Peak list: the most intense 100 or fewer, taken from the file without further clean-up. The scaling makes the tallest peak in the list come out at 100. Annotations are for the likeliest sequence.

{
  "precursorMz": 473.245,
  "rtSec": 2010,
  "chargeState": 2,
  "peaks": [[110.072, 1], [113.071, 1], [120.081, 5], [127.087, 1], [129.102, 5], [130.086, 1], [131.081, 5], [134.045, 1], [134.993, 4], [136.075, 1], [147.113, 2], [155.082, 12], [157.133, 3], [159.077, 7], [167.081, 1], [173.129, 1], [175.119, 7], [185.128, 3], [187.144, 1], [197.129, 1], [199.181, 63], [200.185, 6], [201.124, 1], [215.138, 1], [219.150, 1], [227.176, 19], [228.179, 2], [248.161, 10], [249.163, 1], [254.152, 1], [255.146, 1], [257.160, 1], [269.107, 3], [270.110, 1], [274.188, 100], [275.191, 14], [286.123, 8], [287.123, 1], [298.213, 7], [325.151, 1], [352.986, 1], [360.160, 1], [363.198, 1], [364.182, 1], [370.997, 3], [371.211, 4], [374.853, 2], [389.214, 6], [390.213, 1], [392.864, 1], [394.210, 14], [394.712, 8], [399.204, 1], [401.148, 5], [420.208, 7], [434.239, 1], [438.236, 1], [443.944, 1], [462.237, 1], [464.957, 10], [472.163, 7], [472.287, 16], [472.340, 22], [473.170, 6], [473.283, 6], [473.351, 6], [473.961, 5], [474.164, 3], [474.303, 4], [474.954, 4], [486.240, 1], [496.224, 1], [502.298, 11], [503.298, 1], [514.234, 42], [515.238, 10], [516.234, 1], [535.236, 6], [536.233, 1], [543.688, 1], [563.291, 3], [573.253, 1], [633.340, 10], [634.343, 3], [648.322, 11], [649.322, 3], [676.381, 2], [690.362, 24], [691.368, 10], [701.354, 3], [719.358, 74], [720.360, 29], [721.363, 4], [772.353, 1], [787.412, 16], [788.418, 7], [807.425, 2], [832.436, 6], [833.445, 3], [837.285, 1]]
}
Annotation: 175.12: y1 +R, 274.19: y2 +V, 389.21: y3 +D, 502.30: y4 +I, 633.34: y5 +M, 690.36: y6 +G, 787.41: y7 +P, 394.21: y7²⁺, 159.08: b2 +AS, 257.16: y2-NH3, 131.08: a2, 286.12: internal PGM, 360.16: internal MID, 399.20: internal PGMI, 514.23: internal PGMID, 275.19: y2 13C, 287.12: internal PGM 13C, 394.71: y7²⁺ 13C, 503.30: y4 13C, 515.24: internal PGMID 13C, 634.34: y5 13C, 691.37: y6 13C, 788.42: y7 13C
Peptide call: ASPGMIDVR (almost certain)
Modified residues: none
Monoisotopic mass: 944.4750 Da
From protein: Kinesin-like protein KIF7 (KIF7, Q2M1P5)
Residues: 1331-1339
Organism: Homo sapiens
Neutral mass: 944.475 Da
Order not fixed by the main ion series: A1-S2

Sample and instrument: Organism: Homo sapiens. The peptides result from digestion with trypsin. Fragmentation mode: HCD.